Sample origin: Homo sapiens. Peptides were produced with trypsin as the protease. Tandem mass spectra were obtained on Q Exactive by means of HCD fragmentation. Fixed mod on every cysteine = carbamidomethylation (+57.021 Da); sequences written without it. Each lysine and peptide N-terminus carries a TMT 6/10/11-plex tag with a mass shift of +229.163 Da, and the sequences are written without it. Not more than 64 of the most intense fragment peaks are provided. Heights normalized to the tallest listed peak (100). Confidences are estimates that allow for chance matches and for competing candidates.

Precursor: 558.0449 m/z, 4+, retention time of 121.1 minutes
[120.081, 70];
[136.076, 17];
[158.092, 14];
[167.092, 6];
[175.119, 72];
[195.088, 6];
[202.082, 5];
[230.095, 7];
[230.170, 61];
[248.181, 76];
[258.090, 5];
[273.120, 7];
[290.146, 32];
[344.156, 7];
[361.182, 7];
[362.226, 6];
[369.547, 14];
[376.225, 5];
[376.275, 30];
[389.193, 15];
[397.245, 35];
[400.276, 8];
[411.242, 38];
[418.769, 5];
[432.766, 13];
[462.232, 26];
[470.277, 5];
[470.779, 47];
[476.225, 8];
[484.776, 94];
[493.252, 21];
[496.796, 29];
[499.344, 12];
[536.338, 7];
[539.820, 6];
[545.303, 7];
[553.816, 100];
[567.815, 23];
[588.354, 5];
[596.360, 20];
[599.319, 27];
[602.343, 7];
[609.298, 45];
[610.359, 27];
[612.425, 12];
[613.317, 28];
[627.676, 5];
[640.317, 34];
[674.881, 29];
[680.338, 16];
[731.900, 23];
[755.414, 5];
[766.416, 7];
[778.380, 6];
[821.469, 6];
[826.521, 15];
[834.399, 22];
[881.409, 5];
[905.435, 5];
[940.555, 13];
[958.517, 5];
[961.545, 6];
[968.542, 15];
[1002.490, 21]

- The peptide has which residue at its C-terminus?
  Arginine, written R.

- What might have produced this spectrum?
  VREHLQNLENSAFTADR
Conf.: near certain, 99%

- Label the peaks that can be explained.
  m/z 175.119: y1 +R
m/z 290.146: y2 +D
m/z 361.182: y3 +A
m/z 462.232: y4 +T
m/z 609.298: y5 +F
m/z 680.338: y6 +A
m/z 881.409: y8 +NS
m/z 376.225: b4^2+
m/z 432.766: b5^2+ +L
m/z 496.796: b6^2+ +Q
m/z 553.816: b7^2+ +N
m/z 369.547: b7^3+
m/z 610.359: b8^2+ +L
m/z 674.881: b9^2+ +E
m/z 731.900: b10^2+ +N
m/z 158.092: y1-17
m/z 273.120: y2-17
m/z 344.156: y3-17
m/z 545.303: b7-17^2+
m/z 766.416: b11-18^2+
m/z 202.082: internal NS
m/z 493.252: internal HLQN
m/z 120.081: immonium F
m/z 230.170: cleaved tag